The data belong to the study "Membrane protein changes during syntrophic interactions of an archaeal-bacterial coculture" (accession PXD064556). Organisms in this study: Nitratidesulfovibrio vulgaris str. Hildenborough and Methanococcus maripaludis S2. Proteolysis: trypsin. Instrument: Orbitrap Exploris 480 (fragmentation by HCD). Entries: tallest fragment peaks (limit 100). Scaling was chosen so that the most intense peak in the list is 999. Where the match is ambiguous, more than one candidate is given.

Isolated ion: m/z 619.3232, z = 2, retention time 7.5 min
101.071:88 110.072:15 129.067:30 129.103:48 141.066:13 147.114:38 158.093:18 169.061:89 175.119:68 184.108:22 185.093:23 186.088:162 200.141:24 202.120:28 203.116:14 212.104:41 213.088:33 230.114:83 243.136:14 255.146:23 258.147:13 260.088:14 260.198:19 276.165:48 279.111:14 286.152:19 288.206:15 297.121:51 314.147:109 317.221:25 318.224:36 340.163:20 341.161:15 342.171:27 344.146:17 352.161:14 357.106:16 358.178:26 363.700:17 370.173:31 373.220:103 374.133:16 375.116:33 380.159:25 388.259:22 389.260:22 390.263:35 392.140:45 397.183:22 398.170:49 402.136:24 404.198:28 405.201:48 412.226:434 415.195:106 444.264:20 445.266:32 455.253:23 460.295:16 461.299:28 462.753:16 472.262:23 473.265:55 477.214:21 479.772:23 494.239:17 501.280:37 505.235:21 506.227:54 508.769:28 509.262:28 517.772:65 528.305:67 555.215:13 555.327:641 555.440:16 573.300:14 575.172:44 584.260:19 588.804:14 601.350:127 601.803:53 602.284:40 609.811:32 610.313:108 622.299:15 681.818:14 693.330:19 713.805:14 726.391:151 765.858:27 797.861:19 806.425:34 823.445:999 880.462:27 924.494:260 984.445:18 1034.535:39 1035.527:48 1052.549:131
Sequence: GQQTPPQQPTR
Estimated confidence: confident
Modifications: none
Error: +8.7 ppm
Bond coverage: 8 of 10
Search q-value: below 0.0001
Protein: Translation initiation factor 1A (eif1a, Q6LZM1)
Location: 3-13
Measured neutral mass: 1236.632 Da
Peak annotations: y1 175.12, y2 276.17, y3 373.22, y4 501.28, y6 726.39, y6++ 363.70, y7 823.45, y7++ 412.23, y8 924.49, y8++ 462.75, y9 1052.55, b2 186.09, b3 314.15, b4 415.20, y7-NH3 806.43, y9-H2O 1034.54, y9-NH3 1035.53, y9-H2O++ 517.77, b2-NH3 169.06, b3-NH3 297.12, b4-H2O 397.18, b4-NH3 398.17, b5-H2O 494.24, a2 158.09, a3 286.15, precursor-H2O++ 610.31, QT-CO internal 202.12, QT-H2O internal 212.10, QT internal 230.11, imm. Q 101.07